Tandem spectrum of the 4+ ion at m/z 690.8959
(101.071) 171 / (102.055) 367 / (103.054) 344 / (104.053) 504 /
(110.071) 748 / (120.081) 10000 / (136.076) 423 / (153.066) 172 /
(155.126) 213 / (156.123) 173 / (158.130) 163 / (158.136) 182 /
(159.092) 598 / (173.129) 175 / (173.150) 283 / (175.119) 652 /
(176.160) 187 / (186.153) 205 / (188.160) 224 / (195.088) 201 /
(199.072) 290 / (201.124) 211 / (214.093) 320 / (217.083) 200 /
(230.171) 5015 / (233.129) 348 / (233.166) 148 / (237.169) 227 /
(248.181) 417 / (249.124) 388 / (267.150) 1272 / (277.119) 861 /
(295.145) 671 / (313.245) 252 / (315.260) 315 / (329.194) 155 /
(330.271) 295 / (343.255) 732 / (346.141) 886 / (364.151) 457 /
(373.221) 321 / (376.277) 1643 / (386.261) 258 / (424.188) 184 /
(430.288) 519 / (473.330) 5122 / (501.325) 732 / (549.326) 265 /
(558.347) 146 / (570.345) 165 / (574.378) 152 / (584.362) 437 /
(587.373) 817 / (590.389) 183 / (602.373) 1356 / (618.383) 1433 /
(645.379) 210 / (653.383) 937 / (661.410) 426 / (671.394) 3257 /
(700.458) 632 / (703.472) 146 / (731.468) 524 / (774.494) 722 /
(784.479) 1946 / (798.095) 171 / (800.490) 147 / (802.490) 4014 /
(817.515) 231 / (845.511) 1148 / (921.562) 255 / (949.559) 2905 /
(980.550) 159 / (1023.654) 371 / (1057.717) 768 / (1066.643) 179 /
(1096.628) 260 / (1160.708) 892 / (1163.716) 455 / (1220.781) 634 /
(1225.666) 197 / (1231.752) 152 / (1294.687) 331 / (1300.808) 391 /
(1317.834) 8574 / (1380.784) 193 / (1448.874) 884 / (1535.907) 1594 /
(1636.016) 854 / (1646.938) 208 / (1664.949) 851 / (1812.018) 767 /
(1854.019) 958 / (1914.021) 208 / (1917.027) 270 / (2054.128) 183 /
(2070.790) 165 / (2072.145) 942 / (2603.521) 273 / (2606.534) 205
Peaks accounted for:
Imm-E: 102.055
Imm-M: 104.053
Imm-F: 120.081
Imm-Y: 136.076
internal SI-CO: 173.129
internal ES-H2O: 199.072
internal SI: 201.124
internal ES: 217.083
whole tag: 230.171
y2++: 237.169
internal FE-CO: 249.124
internal FF-CO: 267.150
internal FE: 277.119
internal FF: 295.145
a1: 315.260
b1: 343.255
internal FES-H2O: 346.141
internal FES: 364.151
y1: 376.277
internal FFE: 424.188
b2: 430.288
y2: 473.330
b3: 501.325
y3-NH3: 570.345
a4: 574.378
b4-H2O: 584.362
y3: 587.373
b4: 602.373
internal PYK(tmt): 618.383
b5-H2O: 671.394
y4: 700.458
internal PYK(tmt)L: 731.468
a6: 774.494
b6-H2O: 784.479
b6: 802.490
internal PYK(tmt)LN: 845.511
a7: 921.562
b7: 949.559
y5: 1057.717
b8: 1096.628
y6: 1220.781
b9: 1225.666
b10-H2O: 1294.687
y7-NH3: 1300.808
y7: 1317.834
parent++: 1380.784
y8: 1448.874
y9: 1535.907
y10-H2O: 1646.938
y10: 1664.949
y11: 1812.018
Sequence: (tmt)-ISATSIFFESMPYK(tmt)LNPK(tmt)
Assignment confidence: 99%
PTMs: a TMT 6/10/11-plex tag on the N-terminus, a TMT 6/10/11-plex tag on K14 and a TMT 6/10/11-plex tag on K18; Chemical formula: C121[13C]12H209N24[15N]3O33S; Precursor error: +0.2 ppm; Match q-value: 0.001; Protein match: Serine hydroxymethyltransferase, mitochondrial (SHMT2, P34897); Position in protein: 183-200; Residues the ladder does not order: S5-I6

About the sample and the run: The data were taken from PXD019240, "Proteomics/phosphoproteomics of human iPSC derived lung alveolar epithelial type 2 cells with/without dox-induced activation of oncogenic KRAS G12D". The biological material was derived from Homo sapiens. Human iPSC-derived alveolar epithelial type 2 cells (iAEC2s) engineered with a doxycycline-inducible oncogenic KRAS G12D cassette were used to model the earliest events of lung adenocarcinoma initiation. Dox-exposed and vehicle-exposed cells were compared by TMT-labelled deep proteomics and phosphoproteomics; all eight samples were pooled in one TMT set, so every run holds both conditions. Recorded for this sample: strain: iPSC line with NKX2-1 GFP and SFTPC tdTomato reporters; material: iPSC-derived alveolar epithelial type 2 cells; genotype: doxycycline-inducible KRAS G12D in AAVS1; extract: whole proteome; tmt mix: doxycycline vs vehicle. Proteolytic enzyme: trypsin. The instrument in this experiment was Q Exactive HF-X. Multiply charged fragments may be listed at their singly charged m/z, since the data were charge-deconvoluted.